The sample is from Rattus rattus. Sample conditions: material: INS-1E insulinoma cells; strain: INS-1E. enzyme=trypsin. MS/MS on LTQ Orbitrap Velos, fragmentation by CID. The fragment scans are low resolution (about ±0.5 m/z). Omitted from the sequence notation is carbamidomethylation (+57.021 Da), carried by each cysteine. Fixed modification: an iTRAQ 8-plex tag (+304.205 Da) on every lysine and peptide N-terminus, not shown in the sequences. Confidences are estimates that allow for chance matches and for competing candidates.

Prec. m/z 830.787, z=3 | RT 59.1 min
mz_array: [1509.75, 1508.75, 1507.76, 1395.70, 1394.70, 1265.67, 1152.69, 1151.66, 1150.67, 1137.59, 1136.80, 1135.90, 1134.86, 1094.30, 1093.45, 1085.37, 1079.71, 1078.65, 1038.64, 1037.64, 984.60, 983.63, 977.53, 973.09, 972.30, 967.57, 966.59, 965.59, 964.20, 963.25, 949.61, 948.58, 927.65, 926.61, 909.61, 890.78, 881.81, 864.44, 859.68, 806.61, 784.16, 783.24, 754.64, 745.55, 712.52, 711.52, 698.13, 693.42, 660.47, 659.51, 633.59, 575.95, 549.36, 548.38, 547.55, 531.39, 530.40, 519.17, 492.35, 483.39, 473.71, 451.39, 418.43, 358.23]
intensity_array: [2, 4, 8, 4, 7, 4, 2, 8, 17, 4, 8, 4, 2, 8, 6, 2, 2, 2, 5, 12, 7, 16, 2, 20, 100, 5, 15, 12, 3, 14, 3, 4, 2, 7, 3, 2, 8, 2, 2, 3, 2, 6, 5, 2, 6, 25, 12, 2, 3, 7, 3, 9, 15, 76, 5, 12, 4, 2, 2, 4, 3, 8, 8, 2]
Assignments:
  418.43 b1
  451.39 y1
  492.35 y6 2+
  530.40 y2-H2O
  531.39 b2 or y2-NH3
  548.38 y2
  549.36 y2 isotope
  575.95 b7 2+
  633.59 b8 2+
  659.51 b3
  660.47 b3 isotope
  698.13 b9 2+
  711.52 y3
  712.52 y3 isotope
  745.55 b10-H2O 2+
  806.61 b4
  909.61 y5-NH3
  926.61 y5
  927.65 y5 isotope
  948.58 b5-H2O
  963.25 b14-H2O 2+
  965.59 y6-H2O
  966.59 b5
  967.57 b5 isotope
  972.30 b14 2+
  983.63 y6
  984.60 y6 isotope
  1037.64 b6
  1038.64 b6 isotope
  1078.65 y7-H2O
  1079.71 y7-NH3
  1150.67 b7
  1151.66 b7 isotope
  1265.67 b8
  1394.70 b9
  1395.70 b9 isotope
Peptide matches:
  LIQFCAIDELGTNYPK - very strong, 99%
Mods: only the fixed ones | Chemical formula: C99[13C]14H180N26[15N]2O32S | Calculated mass: 2489.3450 Da | Backbone bonds with an ion: 13 of 15 | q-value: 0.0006 | Observed mass: 2489.339 Da | Stretches of unproven order: I2-Q3, T12-N13